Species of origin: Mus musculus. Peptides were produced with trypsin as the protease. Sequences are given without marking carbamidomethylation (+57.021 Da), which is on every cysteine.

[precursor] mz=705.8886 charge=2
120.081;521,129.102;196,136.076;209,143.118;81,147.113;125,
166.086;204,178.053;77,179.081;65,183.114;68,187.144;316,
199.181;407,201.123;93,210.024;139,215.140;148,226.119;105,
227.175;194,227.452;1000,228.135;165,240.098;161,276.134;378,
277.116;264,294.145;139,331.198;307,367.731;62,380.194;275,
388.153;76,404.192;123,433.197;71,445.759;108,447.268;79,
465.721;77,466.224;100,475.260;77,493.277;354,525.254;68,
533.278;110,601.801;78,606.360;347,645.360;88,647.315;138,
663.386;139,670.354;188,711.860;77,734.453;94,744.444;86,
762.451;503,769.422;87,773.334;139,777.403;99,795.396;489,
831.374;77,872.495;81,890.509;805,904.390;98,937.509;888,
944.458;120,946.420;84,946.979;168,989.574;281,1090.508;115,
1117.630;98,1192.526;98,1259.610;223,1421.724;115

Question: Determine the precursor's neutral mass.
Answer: Subtract 1.00728 from the m/z and multiply the result by 2: 1409.763 Da.

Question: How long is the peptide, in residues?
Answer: Peptide length = 12 residues.

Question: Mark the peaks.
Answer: y1 at 166.086, y2 at 294.145, b3 at 380.194, b4 at 493.277, b5 at 606.360, b6 at 663.386, b7 at 762.451, b8 at 890.509, b8 2+ at 445.759, b9 at 989.574, b10 at 1117.630, y2-H2O at 276.134, y2-NH3 at 277.116, y3-H2O at 404.192, b7-H2O at 744.444, b8-H2O at 872.495, a2 at 215.140, a7 at 734.453, immonium F at 120.081

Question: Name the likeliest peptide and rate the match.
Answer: ELHLLGVQVQQF 0.99

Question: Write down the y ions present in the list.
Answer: y1 and y2.

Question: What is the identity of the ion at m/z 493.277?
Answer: m/z 493.277 corresponds to b4, i.e. the first 4 residues (ELHL), charge 1+.

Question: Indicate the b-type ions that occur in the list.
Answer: b3, b4, b5, b6, b7, b8, b9 and b10.